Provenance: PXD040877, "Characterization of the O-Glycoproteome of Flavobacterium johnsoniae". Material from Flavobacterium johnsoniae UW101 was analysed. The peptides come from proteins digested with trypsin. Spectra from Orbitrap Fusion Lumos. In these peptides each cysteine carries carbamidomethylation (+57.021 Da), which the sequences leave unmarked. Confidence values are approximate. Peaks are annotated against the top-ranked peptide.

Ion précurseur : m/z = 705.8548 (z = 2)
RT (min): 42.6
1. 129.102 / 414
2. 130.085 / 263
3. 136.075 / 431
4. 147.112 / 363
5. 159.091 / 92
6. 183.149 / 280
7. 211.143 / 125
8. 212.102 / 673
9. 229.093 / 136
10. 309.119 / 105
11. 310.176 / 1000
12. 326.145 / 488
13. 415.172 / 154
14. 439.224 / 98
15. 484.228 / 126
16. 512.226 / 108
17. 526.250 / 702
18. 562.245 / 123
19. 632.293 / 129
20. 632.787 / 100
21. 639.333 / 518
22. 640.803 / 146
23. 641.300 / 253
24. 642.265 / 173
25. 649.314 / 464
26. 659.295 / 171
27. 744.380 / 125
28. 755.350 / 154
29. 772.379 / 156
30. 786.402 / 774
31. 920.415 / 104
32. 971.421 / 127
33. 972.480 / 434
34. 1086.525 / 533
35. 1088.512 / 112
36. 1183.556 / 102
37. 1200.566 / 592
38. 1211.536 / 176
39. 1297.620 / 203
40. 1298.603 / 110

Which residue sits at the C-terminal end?
It is lysine (K).

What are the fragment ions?
310.176: y2; 786.402: y6; 526.250: y4; 212.102: internal PN; 1200.566: y9; 1086.525: y8; 639.333: y5; 326.145: internal PNN; 649.314: y10++; 136.075: immonium Y; 129.102: y1-H2O; 147.112: y1; 183.149: a2; 130.085: y1-NH3; 1297.620: y10; 659.295: internal PNNWF; 772.379: b6; 755.350: b6-NH3; 415.172: internal NNW; 640.803: y10-NH3++; 229.093: internal NN; 211.143: b2; 744.380: a6; 512.226: internal PNNW; 159.091: immonium W

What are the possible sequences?
IPNNWFLSEYK
Match confidence: 0.99
Competing matches: none found

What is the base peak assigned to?
The ion y2 gives the peak at m/z 310.176; it corresponds to the last 2 residues (YK), charge 1+.

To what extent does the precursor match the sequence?
Computed m/z 705.8563, giving -2.1 ppm error.